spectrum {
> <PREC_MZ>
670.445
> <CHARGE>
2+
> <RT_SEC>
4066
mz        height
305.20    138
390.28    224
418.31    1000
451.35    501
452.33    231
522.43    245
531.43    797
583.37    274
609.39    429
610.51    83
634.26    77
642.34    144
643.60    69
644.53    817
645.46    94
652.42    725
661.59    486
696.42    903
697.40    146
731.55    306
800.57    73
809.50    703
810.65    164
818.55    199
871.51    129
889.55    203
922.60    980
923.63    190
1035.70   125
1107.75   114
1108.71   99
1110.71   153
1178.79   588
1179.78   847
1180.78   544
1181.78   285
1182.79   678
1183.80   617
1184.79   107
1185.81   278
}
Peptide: [+304.2071]-LLLSSAK[+304.2071] - 99%
Formula: C49[13C]14H112N10[15N]4O16; Theoretical neutral mass: 1338.8732 Da; Matched intensity: 59%; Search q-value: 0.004; Protein's organism: Drosophila melanogaster; Neutral mass: 1338.875 Da; Order taken from the database: none
Explained peaks:
| m/z | ion |
|---|---|
| 390.28 | a1 |
| 418.31 | b1 |
| 451.35 | y1 |
| 522.43 | y2 |
| 531.43 | b2 |
| 609.39 | y3 |
| 610.51 | y3 M+1 |
| 644.53 | b3 |
| 645.46 | b3 M+1 |
| 661.59 | parent-H2O++ |
| 696.42 | y4 |
| 697.40 | y4 M+1 |
| 731.55 | b4 |
| 800.57 | b5-H2O |
| 809.50 | y5 |
| 810.65 | y5 M+1 |
| 818.55 | b5 |
| 871.51 | b6-H2O |
| 889.55 | b6 |
| 922.60 | y6 |
| 923.63 | y6 M+1 |

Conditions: The sample was prepared from Drosophila melanogaster. Proteins were proteolysed with trypsin. Setup: Orbitrap Fusion Lumos, CID. MS2 resolution: low (0.5 m/z tolerance).